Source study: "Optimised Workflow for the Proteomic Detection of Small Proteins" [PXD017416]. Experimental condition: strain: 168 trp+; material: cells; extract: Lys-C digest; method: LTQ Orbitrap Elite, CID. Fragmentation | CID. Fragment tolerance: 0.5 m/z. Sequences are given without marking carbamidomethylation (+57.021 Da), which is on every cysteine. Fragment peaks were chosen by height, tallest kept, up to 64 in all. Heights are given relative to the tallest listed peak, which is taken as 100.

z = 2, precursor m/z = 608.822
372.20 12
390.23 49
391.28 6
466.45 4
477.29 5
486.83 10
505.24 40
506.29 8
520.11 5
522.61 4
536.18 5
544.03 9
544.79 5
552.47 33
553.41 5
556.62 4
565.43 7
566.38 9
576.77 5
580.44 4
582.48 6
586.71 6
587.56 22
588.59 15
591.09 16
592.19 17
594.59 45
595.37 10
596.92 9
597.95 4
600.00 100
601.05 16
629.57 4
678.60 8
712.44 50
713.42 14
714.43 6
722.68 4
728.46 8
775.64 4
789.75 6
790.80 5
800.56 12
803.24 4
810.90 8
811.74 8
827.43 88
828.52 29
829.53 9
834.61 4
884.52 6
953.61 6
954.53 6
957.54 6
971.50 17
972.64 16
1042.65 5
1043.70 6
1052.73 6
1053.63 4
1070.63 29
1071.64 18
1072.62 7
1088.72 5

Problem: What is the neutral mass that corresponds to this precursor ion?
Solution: Computed: 1215.629 Da. Method: (m/z − 1.00728) × 2.

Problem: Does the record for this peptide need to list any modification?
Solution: No modifications to list.

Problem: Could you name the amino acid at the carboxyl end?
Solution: Lysine [K].

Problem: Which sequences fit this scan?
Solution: IPVRMDDGSVK
Est. probability: 99%
Also possible: none in contention

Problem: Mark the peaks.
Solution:
372.20,y4-H2O
390.23,y4
391.28,y4 iso1
466.45,b4
505.24,y5
506.29,y5 iso1
552.47,y10^2
580.44,b5-NH3
600.00,prec-H2O^2
712.44,b6
713.42,b6 iso1
827.43,b7
828.52,b7 iso1
884.52,b8
971.50,b9
1070.63,b10
1071.64,b10 iso1

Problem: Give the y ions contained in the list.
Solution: y4, y5 and y10.